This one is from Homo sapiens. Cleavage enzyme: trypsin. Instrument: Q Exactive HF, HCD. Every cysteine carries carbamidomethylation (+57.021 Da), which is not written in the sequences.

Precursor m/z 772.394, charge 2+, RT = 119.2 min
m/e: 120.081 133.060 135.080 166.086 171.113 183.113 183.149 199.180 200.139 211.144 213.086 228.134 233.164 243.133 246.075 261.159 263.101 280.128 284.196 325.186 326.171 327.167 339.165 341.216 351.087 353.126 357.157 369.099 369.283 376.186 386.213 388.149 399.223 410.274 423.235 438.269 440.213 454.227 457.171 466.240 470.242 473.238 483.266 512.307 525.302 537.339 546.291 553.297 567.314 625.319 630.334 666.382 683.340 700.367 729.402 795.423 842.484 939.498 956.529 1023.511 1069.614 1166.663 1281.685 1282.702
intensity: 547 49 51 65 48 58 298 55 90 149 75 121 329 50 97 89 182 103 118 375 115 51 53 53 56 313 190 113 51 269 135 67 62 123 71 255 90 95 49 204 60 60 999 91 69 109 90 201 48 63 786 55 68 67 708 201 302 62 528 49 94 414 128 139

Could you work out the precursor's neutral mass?
Taking the proton mass 1.00728 off the m/z and then multiplying by 2 gives 1542.773 Da.

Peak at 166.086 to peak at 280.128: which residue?
The gap comes to 114.042. The residue that fits is asparagine (N), residue mass 114.043.

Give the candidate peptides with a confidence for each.
VAGPEVLEPMQLNF
Estimated probability: 99%

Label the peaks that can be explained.
120.081 is imm F, 166.086 is y1+, 171.113 is b2+, 200.139 is a3+, 228.134 is b3+, 263.101 is y2-NH3+, 280.128 is y2+, 325.186 is b4+, 326.171 is PEV internal, 357.157 is PMQ internal, 376.186 is y3-NH3+, 454.227 is b5+, 470.242 is PMQL internal, 525.302 is a6+, 553.297 is b6+, 666.382 is b7+, 795.423 is b8+, 1023.511 is b10+

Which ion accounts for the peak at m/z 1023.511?
The annotation at m/z 1023.511 is b10+, which stands for the first 10 residues (VAGPEVLEPM), charge 1+.